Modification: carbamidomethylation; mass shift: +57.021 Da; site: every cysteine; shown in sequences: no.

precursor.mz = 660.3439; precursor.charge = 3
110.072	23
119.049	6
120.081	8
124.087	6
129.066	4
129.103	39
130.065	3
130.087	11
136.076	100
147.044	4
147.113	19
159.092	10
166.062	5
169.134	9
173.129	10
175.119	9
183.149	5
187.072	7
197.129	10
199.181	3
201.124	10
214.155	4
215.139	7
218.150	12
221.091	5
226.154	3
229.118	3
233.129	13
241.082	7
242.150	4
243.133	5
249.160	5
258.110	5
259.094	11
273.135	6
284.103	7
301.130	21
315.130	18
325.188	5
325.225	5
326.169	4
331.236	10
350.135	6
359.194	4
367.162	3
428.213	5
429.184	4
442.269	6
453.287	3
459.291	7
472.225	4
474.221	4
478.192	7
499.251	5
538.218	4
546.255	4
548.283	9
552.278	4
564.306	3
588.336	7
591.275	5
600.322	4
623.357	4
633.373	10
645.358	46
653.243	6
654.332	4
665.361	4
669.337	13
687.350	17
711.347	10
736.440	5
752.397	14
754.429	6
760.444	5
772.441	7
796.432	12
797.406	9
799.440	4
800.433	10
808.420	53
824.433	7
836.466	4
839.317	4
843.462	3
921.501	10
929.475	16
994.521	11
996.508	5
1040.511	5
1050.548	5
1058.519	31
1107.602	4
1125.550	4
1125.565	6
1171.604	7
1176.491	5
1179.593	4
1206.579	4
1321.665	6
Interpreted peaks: 129.103: y1-H2O, 130.087: y1-NH3, 136.076: Y immonium, 147.113: y1, 169.134: internal PV-CO, 187.072: internal GE, 197.129: internal PV, 201.124: y2-NH3, 214.155: internal QL-CO, 215.139: internal IE-CO, 218.150: y2, 221.091: internal YG, 226.154: b2, 241.082: internal EE-H2O, 242.150: internal QL, 243.133: internal IE, 258.110: internal EQ, 259.094: internal EE, 315.130: internal GEQ, 325.188: internal PVQ, 325.225: b3, 331.236: y3, 350.135: internal YGE, 428.213: internal GEQL, 442.269: y4-NH3, 453.287: b4, 459.291: y4, 472.225: internal PVQM[Oxidation], 478.192: internal YGEQ, 588.336: y5, 600.322: b5, 645.358: y6, 654.332: precursor-H2O+++, 669.337: b6-H2O, 687.350: b6, 736.440: b7-CH4SO, 772.441: a7, 800.433: b7, 808.420: y7, 921.501: y8, 929.475: b8, 994.521: b9-CH4SO, 1040.511: b9-H2O, 1050.548: y9, 1058.519: b9, 1107.602: b10-CH4SO, 1171.604: b10, 1179.593: y10
Possible peptides:
1. KPVQM[Oxidation]SIEEIYGEQLAK (confidence 99%)
Modified residues: oxidation on M5; Elemental formula: C87H143N21O29S; Monoisotopic mass: 1978.0081 Da; Mass error: +0.9 ppm; Bonds covered: 15 of 16; Taxon: Spodoptera frugiperda; Order not shown by the fragments: K1-P2

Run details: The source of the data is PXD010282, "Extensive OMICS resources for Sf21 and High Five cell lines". The study covers Spodoptera frugiperda and Trichoplusia ni. Experimental condition: strain: Sf21; material: cells; extract: tryptic peptides, high pH reversed-phase prefractionated; method: MaxQuant Andromeda peak list, HCD FTMS. The enzyme used for digestion was trypsin. The software merged each recognised isotope cluster into one peak at charge 1.